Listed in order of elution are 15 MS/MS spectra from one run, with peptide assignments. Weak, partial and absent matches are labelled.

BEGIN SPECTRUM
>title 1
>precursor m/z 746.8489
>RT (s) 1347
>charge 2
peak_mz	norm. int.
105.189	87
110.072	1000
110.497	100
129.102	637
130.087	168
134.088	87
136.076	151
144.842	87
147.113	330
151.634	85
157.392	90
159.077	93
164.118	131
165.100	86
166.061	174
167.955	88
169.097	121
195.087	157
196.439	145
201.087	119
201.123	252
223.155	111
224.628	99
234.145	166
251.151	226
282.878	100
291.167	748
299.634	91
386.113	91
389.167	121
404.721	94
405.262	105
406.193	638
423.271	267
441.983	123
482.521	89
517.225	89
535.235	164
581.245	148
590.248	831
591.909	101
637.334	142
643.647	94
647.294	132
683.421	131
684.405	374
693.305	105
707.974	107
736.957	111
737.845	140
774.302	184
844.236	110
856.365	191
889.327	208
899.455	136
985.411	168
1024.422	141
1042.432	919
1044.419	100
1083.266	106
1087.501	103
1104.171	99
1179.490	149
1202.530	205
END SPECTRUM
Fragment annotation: 110.072 = H immonium, 129.102 = y(1)-H2O, 130.087 = y(1)-NH3, 136.076 = Y immonium, 147.113 = y(1), 159.077 = internal SA, 195.087 = internal HG, 201.087 = internal AE, 201.123 = b(2), 223.155 = internal IH-CO, 234.145 = y(2), 251.151 = internal IH, 291.167 = y(3), 389.167 = y(4)-NH3, 406.193 = y(4), 517.225 = y(5)-H2O, 535.235 = y(5), 581.245 = y(11)-H2O^2, 590.248 = y(11)^2, 637.334 = b(6), 693.305 = y(7), 737.845 = parent-H2O^2, 856.365 = y(8), 985.411 = y(9), 1024.422 = y(10)-H2O, 1042.432 = y(10), 1087.501 = b(10), 1179.490 = y(11), 1202.530 = b(11)
First choice: VTIHGEYSAEN(+0.98)GSK, probability 99%
Mods: deamidation on N11; Stretches of unproven order: V1-T2, S8-A9

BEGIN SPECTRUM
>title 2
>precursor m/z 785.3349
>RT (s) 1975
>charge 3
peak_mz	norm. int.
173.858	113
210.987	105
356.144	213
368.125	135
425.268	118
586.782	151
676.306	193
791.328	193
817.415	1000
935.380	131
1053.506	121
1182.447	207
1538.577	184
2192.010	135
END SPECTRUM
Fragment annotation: 356.144 = internal PEE, 586.782 = y(12)^2, 676.306 = b(5), 791.328 = b(6), 817.415 = y(9), 935.380 = b(8), 1182.447 = b(10)
First choice: REDFQDGSC(+57.02)SPEEPGSGSASVR, probability 60%

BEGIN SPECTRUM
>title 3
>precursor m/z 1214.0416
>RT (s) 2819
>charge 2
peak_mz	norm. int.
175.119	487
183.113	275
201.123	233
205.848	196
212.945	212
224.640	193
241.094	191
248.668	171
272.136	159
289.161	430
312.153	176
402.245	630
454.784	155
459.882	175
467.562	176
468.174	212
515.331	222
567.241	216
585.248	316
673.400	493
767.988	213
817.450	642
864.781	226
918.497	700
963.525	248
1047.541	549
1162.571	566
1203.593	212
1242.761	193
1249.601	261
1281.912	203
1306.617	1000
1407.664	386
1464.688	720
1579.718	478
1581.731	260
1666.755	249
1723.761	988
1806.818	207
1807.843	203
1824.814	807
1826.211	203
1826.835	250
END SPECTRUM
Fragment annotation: 175.119 = y(1), 272.136 = y(2)-NH3, 289.161 = y(2), 402.245 = y(3), 515.331 = y(4), 673.400 = y(6), 817.450 = y(8), 918.497 = y(9)
First choice: C(+57.02)ERVTEGSDGTGSDGTGSGTLLNR picked at isotope +1, probability 90%
Mods: carbamidomethylation on C1; Stretches of unproven order: C1-G15, G17-S18, G19-T20

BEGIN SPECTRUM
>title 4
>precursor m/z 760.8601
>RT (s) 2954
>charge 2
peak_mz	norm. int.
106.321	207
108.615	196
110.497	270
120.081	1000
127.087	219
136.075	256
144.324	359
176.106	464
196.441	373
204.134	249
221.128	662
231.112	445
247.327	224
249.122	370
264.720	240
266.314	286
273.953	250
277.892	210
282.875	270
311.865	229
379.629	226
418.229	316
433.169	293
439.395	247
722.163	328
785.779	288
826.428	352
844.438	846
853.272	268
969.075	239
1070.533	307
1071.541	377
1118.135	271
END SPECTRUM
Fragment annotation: 120.081 = F immonium, 204.134 = y(2), 221.128 = a(2), 231.112 = b(2)-H2O, 249.122 = b(2), 418.229 = y(4), 433.169 = b(4)-H2O, 826.428 = y(8)-H2O, 844.438 = y(8), 1070.533 = y(10), 1071.541 = y(10)+i
First choice: FTSDPEPTVEVN(+0.98)GK, probability 85%
Mods: deamidation on N12; Stretches of unproven order: F1-T2, S3-D4, P5-E6, P7-E10, V11-N12, G13-K14

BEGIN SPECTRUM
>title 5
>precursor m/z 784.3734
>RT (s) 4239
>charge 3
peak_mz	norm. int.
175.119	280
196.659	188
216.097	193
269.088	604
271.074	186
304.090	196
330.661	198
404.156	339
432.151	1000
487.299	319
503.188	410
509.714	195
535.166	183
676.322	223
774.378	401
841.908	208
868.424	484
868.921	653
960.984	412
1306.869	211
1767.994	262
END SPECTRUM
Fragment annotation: 175.119 = y(1), 216.097 = internal TN, 269.088 = b(3), 404.156 = a(4), 432.151 = b(4), 487.299 = y(5), 503.188 = b(5), 774.378 = y(14)^2, 868.424 = y(16)^2, 868.921 = y(16)^2+i
First choice: N(-17.03)NGYAISTPTNEQYRGDGIAAR, probability 20%; else NN(-17.03)GYAISTPTNEQYRGDGIAAR, probability 20%
The peaks do not settle the modification site.

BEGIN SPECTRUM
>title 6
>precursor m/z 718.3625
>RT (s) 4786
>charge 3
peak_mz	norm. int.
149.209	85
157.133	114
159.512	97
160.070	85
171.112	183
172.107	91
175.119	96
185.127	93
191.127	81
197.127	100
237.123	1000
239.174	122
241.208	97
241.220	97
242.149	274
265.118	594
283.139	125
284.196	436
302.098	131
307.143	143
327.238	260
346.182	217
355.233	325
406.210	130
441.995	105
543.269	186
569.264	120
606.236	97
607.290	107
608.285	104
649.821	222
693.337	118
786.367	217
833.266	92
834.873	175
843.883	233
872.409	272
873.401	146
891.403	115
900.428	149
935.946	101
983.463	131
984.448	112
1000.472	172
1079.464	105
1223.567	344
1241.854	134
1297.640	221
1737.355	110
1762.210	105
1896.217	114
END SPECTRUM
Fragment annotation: 171.112 = b(2), 175.119 = y(1), 242.149 = internal GLA, 284.196 = b(3), 302.098 = internal N(+0.98)GE, 327.238 = a(4), 346.182 = y(3), 355.233 = b(4), 607.290 = y(5), 834.873 = y(15)-NH3^2, 872.409 = y(7), 891.403 = y(16)-NH3^2, 1000.472 = y(8), 1297.640 = y(11)
First choice: LGLAIN(+0.98)GESPSIQHQFNGNR, probability 55%; else LGLAINGESPSIQHQFN(+0.98)GNR, probability 25%
The peaks do not settle the modification site.

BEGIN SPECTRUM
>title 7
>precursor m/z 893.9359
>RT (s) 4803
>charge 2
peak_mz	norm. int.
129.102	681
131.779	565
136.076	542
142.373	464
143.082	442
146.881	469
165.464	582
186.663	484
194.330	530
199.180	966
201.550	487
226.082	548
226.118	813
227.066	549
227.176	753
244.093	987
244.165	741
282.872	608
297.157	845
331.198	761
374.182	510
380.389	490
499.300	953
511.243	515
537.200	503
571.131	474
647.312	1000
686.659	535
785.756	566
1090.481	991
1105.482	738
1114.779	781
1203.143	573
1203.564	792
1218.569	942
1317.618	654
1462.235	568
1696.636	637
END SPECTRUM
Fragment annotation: 129.102 = y(1)-H2O, 199.180 = a(2), 227.176 = b(2), 244.165 = y(2), 331.198 = y(3), 1090.481 = y(9), 1203.564 = y(10), 1317.618 = y(11)
First choice: LLDQNLC(+57.02)QDLN(+0.98)QSPK, probability 50%; else LLDQNLC(+57.02)QDLNQ(+0.98)SPK, probability 20%; else LLDQNLC(+57.02)Q(+0.98)DLNQSPK, probability 20%
The peaks do not settle the modification site.

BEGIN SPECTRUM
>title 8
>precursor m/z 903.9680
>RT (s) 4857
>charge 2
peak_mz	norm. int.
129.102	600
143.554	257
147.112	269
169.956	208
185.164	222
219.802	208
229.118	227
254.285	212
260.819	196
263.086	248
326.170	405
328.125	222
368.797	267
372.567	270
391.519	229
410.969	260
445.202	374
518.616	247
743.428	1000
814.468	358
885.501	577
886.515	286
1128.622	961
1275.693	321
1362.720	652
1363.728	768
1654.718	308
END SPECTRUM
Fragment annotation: 129.102 = y(1)-H2O, 147.112 = y(1), 229.118 = internal EV, 326.170 = internal PEV, 328.125 = b(5)-H2O, 445.202 = b(6), 743.428 = y(7), 814.468 = y(8), 885.501 = y(9), 1128.622 = y(12), 1275.693 = y(13), 1362.720 = y(14), 1363.728 = y(14)+i
First choice: SSGGGVSFGSVAAPEVATVK, probability 90%
Mods: none; Stretches of unproven order: S1-V6, G9-V11, P14-V19

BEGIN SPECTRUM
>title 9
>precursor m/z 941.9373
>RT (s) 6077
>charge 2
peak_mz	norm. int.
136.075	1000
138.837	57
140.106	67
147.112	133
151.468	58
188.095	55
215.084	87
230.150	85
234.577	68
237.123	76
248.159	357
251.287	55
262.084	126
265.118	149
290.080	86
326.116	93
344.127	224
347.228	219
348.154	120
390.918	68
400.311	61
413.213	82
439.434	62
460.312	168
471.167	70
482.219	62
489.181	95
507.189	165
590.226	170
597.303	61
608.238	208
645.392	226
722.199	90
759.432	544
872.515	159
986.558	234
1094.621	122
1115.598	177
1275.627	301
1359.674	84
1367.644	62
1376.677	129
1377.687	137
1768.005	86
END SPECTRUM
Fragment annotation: 136.075 = Y immonium, 147.112 = y(1), 215.084 = a(2), 230.150 = y(2)-H2O, 237.123 = internal TY-CO, 248.159 = y(2), 262.084 = internal TC(+57.02), 265.118 = internal TY, 290.080 = internal C(+57.02)E, 326.116 = b(3)-H2O, 344.127 = b(3), 347.228 = y(3), 413.213 = internal INGQ, 460.312 = y(4), 489.181 = b(4)-H2O, 507.189 = b(4), 590.226 = b(5)-H2O, 608.238 = b(5), 645.392 = y(6), 759.432 = y(7), 872.515 = y(8), 986.558 = y(9), 1115.598 = y(10), 1275.627 = y(11), 1376.677 = y(12), 1377.687 = y(12)+i
First choice: C(+39.99)VTYTC(+57.02)ENINGQLVTK, probability 70%

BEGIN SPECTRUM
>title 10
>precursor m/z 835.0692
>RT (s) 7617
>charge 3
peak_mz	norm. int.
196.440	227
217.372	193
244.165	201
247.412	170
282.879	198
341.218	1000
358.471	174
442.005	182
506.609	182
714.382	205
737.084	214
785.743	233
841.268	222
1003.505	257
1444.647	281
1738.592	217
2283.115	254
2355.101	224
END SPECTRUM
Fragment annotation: 244.165 = y(2), 341.218 = y(3), 1003.505 = y(9), 1444.647 = y(12)
First choice: SSSTLSPTSPIYDYDSVFVDPPK picked at isotope +1, probability 60%

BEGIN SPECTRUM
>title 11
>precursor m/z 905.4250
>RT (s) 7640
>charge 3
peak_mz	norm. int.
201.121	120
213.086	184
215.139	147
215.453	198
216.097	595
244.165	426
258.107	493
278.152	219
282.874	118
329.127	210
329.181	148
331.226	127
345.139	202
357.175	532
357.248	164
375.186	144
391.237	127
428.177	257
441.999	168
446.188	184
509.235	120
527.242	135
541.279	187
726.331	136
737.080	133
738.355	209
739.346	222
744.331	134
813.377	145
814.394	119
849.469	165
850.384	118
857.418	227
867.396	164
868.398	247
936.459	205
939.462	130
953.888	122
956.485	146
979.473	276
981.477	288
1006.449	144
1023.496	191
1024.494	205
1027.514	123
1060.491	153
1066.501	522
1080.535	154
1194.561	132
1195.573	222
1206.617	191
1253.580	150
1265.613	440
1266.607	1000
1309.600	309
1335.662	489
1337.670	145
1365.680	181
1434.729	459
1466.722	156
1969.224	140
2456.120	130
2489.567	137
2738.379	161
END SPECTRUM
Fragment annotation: 215.139 = b(2), 278.152 = y(2), 329.181 = b(3), 391.237 = y(3), 744.331 = b(7), 857.418 = b(8), 939.462 = b(9)-NH3, 956.485 = b(9), 979.473 = y(8), 1027.514 = b(10), 1066.501 = y(9), 1309.600 = y(11)
First choice: LTNSPC(+57.02)ALVASQYGWSGNMER(+0.98)IMK, probability 90%
Mods: carbamidomethylation on C6 and citrullination on R21; Stretches of unproven order: L1-T2, S4-A7, S11-Y13, G14-W15, G17-R21, M23-K24

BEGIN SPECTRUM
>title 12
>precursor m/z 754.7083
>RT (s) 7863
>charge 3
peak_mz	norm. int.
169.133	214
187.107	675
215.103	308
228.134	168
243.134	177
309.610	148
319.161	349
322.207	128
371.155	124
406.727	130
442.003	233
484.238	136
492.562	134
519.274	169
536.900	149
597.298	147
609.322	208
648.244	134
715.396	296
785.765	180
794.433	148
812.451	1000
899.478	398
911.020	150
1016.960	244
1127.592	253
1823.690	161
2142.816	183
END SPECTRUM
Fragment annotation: 187.107 = a(2), 215.103 = b(2), 228.134 = internal NL, 243.134 = internal LE, 319.161 = y(3), 371.155 = b(4)-H2O, 406.727 = y(8)^2, 484.238 = b(5)-H2O, 519.274 = y(5), 609.322 = internal PPVTVN(+0.98), 715.396 = y(7), 794.433 = y(8)-H2O, 812.451 = y(8), 899.478 = y(9), 1127.592 = y(11)
First choice: DVSSLDSFGNLEVSPPVTVN(+0.98)GK, probability 85%
Mods: deamidation on N20; Stretches of unproven order: D1-V2, S3-L11, E12-V13, P16-V17, T18-V19, N20-K22

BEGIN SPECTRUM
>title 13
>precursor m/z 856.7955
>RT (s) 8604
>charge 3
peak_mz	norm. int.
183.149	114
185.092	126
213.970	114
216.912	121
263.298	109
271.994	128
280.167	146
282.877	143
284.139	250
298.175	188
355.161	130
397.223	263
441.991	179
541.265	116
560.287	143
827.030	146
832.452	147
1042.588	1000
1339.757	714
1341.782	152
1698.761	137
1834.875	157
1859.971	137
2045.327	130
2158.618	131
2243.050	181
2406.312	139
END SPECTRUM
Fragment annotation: 185.092 = internal PS, 280.167 = internal LPS-H2O, 284.139 = b(2), 298.175 = internal LPS, 355.161 = internal PEQ, 397.223 = b(3), 560.287 = b(4), 832.452 = y(7), 1042.588 = y(9), 1339.757 = y(12)
First choice: PWLYPEQTTLPSIPLSELSIQR, probability 90%
Mods: none; Stretches of unproven order: P1-W2, P5-L10, P11-I13, P14-L15, S16-R22

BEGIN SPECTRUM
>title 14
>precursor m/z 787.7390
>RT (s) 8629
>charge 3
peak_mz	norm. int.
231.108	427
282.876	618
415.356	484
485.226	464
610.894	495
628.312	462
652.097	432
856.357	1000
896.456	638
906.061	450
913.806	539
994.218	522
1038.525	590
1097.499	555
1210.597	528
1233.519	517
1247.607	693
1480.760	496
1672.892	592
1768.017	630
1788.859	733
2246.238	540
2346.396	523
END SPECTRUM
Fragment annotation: 485.226 = b(8)^2, 856.357 = b(7), 896.456 = y(8), 1038.525 = y(10), 1097.499 = b(9), 1210.597 = b(10)
First choice: NYHPN(+0.98)TQIQILAAGAETMLFK, probability 40%; else N(+0.98)YHPNTQIQILAAGAETMLFK, probability 40%; else NYHPNTQ(+0.98)IQILAAGAETMLFK, probability 5%
The peaks do not settle the modification site.

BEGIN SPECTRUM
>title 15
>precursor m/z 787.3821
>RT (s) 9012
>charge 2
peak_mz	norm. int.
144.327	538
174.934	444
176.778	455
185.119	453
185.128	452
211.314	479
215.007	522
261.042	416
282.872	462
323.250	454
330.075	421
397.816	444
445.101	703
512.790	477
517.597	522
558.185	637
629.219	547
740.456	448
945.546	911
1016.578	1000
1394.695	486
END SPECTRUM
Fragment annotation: 330.075 = b(3), 445.101 = b(4), 558.185 = b(5), 629.219 = b(6), 945.546 = y(8), 1016.578 = y(9)
First choice: C(+39.99)GEDIALQIVDMVK, probability 40%

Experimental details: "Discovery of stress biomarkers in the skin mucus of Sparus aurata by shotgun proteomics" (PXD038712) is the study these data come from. The analysed material came from Sparus aurata. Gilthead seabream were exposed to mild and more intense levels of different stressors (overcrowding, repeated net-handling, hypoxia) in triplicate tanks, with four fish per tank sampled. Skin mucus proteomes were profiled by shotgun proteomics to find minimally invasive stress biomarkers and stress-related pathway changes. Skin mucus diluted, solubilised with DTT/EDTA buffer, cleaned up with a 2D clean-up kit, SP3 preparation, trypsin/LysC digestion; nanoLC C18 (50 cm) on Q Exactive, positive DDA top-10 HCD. The sample: material: skin mucus; treatment: hypoxia. Proteolysis was carried out with trypsin. Acquisition instrument: Q Exactive.